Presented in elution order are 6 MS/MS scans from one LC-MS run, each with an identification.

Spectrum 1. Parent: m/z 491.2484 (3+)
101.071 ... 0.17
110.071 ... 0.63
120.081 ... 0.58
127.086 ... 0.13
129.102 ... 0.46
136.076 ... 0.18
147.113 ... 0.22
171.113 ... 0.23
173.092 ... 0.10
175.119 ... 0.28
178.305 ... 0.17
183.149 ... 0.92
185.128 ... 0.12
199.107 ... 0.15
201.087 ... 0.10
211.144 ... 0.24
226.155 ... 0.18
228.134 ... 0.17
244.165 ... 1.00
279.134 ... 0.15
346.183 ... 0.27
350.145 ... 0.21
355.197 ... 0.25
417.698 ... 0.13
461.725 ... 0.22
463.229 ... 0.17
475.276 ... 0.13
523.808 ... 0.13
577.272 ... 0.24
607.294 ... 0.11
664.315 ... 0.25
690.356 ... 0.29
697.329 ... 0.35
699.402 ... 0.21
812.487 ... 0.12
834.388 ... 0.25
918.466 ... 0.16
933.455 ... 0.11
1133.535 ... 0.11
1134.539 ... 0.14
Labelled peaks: 279.134 -> y2; 697.329 -> y5; 834.388 -> y6; 417.698 -> y6²⁺; 933.455 -> y7; 1133.535 -> y9; 101.071 -> a2; 110.071 -> imm. H; 120.081 -> imm. F; 136.076 -> imm. Y; 1134.539 -> y9 isotope
Proposed sequence: GAPIAEVHFRDPY (probable)
Precursor mass error: -1.5 ppm | Protein match: Large ribosomal subunit protein uL2 (O3P69_019233, A0AAW0SVU7) | Precursor neutral mass: 1470.723 Da

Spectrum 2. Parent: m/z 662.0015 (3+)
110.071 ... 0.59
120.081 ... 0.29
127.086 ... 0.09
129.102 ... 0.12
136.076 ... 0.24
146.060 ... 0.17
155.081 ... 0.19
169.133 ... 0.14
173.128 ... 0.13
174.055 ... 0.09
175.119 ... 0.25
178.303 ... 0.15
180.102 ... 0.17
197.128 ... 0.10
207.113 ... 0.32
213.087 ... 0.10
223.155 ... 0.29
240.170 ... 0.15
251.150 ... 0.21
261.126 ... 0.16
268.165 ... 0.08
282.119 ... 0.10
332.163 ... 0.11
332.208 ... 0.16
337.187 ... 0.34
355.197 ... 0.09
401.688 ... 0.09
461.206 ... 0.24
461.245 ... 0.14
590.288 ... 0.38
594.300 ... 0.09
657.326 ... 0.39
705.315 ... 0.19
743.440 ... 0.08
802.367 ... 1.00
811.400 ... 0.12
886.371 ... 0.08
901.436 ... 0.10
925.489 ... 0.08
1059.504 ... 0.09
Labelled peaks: 175.119 -> y1; 461.245 -> y4; 590.288 -> y5; 705.315 -> y6; 802.367 -> y7; 401.688 -> y7²⁺; 901.436 -> y8; 1059.504 -> y10; 261.126 -> b2; 332.163 -> b3; 461.206 -> b4; 657.326 -> b6; 811.400 -> b8; 197.128 -> b2-CH4SO; 268.165 -> b3-CH4SO; 127.086 -> internal PG-CO; 155.081 -> internal PG; 213.087 -> internal PD; 355.197 -> internal PGIS
Proposed sequence: LM[Oxidation]AEPVPGISAVPDETNAR with an M+1 precursor (confident)
Protein match: UBC core domain-containing protein (O3P69_007865, A0AAW0SIA7) | Precursor neutral mass: 1982.983 Da (M+1 peak)

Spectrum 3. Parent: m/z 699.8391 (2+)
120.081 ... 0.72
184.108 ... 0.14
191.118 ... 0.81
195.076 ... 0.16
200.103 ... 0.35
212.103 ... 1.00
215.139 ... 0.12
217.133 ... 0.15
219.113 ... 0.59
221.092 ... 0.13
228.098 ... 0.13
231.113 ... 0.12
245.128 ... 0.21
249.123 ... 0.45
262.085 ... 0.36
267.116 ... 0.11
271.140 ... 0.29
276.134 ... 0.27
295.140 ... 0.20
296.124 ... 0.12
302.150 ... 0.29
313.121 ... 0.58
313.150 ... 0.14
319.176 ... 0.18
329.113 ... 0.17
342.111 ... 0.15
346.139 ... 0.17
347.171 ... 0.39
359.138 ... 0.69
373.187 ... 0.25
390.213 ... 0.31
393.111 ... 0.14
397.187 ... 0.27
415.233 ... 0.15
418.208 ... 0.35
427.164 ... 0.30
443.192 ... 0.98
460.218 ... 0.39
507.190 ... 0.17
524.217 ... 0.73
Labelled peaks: 313.121 -> y2; 427.164 -> y3; 524.217 -> y4; 219.113 -> b2; 347.171 -> b4; 418.208 -> b5; 249.123 -> y2-CH4SO; 460.218 -> y4-CH4SO; 507.190 -> y4-NH3; 191.118 -> a2; 319.176 -> a4; 390.213 -> a5; 200.103 -> internal AGA; 276.134 -> internal FAG; 359.138 -> internal PNM[Oxidation]; 120.081 -> imm. F
Proposed sequence: AFAGAITSGVPNM[Oxidation]F (probable)
Precursor mass error: -0.9 ppm | Protein match: Cytochrome b-c1 complex subunit 8 (O3P69_018620, A0AAW0T3V9) | Precursor neutral mass: 1397.664 Da

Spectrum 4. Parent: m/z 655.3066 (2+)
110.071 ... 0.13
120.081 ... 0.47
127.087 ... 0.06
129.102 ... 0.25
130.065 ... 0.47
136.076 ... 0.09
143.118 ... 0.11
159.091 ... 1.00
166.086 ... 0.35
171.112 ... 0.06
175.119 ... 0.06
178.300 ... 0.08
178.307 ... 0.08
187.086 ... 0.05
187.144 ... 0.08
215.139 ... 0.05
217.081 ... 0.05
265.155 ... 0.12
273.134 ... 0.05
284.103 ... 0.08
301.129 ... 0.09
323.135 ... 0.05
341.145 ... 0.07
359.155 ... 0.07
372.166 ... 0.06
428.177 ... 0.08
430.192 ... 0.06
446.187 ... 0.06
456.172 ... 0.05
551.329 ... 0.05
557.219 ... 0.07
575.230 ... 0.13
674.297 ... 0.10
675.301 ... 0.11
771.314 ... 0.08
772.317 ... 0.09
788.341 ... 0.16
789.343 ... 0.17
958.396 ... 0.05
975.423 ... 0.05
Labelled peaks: 166.086 -> y1; 265.155 -> y2; 359.155 -> b3; 446.187 -> b4; 575.230 -> b5; 674.297 -> b6; 788.341 -> b7; 341.145 -> b3-H2O; 428.177 -> b4-H2O; 557.219 -> b5-H2O; 771.314 -> b7-NH3; 143.118 -> internal AV-CO; 171.112 -> internal AV; 217.081 -> internal SE; 273.134 -> internal NW-CO; 301.129 -> internal NW; 372.166 -> internal NWA; 430.192 -> internal SEVN; 120.081 -> imm. F; 159.091 -> imm. W
Proposed sequence: DDKSEVNWAVF (confident)
Precursor mass error: +0.0 ppm | Protein match: Coactosin-like protein (O3P69_013881, A0AAW0SQC8) | Precursor neutral mass: 1308.599 Da

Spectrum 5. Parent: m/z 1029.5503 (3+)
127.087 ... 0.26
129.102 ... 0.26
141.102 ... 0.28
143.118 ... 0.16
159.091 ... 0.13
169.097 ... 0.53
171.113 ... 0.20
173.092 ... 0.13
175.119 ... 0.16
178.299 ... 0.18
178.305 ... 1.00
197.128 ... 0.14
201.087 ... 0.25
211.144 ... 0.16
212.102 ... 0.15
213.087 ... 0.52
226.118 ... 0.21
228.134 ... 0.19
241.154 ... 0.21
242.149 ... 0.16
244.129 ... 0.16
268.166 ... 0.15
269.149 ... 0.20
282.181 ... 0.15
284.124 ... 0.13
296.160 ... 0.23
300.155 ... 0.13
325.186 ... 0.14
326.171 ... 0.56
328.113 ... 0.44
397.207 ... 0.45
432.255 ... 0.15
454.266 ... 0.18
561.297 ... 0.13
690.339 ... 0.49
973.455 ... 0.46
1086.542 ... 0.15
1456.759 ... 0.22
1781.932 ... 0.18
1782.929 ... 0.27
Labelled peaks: 175.119 -> y1; 432.255 -> y4; 561.297 -> y5; 690.339 -> y6; 973.455 -> y9; 1086.542 -> y10; 1456.759 -> y13; 1781.932 -> y16; 201.087 -> b2; 296.160 -> b3-H2O; 173.092 -> a2; 242.149 -> internal ALG; 268.166 -> internal GLP; 282.181 -> internal LPA; 284.124 -> internal PAD; 300.155 -> internal AID; 326.171 -> internal IDP; 328.113 -> internal DPD; 397.207 -> internal PAID; 454.266 -> internal PLDK; 1782.929 -> y16 isotope
Proposed sequence: EALGLPAIDPDLVPLDKIELPADEELGSR with an M+1 precursor (probable)
Protein match: NADH dehydrogenase [ubiquinone] 1 beta subcomplex subunit 11, mitochondrial (O3P69_005733, A0AAW0UAH0) | Precursor neutral mass: 3085.629 Da (M+1 peak)

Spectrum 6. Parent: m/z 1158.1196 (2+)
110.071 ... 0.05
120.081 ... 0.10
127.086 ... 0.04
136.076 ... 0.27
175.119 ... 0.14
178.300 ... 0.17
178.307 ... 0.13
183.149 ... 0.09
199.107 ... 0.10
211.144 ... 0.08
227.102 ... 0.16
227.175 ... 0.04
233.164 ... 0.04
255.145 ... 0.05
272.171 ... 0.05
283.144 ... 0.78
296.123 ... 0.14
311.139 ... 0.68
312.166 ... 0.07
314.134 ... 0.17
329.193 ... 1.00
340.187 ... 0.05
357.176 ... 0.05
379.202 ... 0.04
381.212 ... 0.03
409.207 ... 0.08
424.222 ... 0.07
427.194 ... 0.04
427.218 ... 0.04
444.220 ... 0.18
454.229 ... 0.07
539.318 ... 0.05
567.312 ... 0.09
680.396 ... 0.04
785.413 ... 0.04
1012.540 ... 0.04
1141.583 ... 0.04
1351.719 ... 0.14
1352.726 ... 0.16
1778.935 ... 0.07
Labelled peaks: 175.119 -> y1; 272.171 -> y2; 329.193 -> y3; 444.220 -> y4; 785.413 -> y7; 1012.540 -> y9; 1141.583 -> y10; 1351.719 -> y12; 311.139 -> b2; 424.222 -> b3; 255.145 -> y2-NH3; 312.166 -> y3-NH3; 427.194 -> y4-NH3; 283.144 -> a2; 183.149 -> internal LP-CO; 199.107 -> internal PE-CO; 211.144 -> internal LP; 227.102 -> internal PE; 227.175 -> internal IL; 296.123 -> internal PES-H2O; 314.134 -> internal PES; 340.187 -> internal LPE; 357.176 -> internal LEN; 427.218 -> internal LPES; 454.229 -> internal PLEN; 567.312 -> internal PLENL; 680.396 -> internal PLENLL; 120.081 -> imm. F; 136.076 -> imm. Y; 1352.726 -> y12 isotope
Proposed sequence: YFILPESLPLENLLIDDGPR with an M+1 precursor (confident)
Protein match: Small nuclear ribonucleoprotein Sm D1 (O3P69_011664, A0AAW0T9E6) | Precursor neutral mass: 2314.225 Da (M+1 peak)

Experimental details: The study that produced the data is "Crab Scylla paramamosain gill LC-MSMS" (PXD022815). Sample from Scylla paramamosain. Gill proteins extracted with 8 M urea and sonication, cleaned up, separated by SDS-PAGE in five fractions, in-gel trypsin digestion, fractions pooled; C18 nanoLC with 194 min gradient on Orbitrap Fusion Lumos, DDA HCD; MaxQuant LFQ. Protease for the digest: trypsin. Acquired on Orbitrap Fusion Lumos with HCD.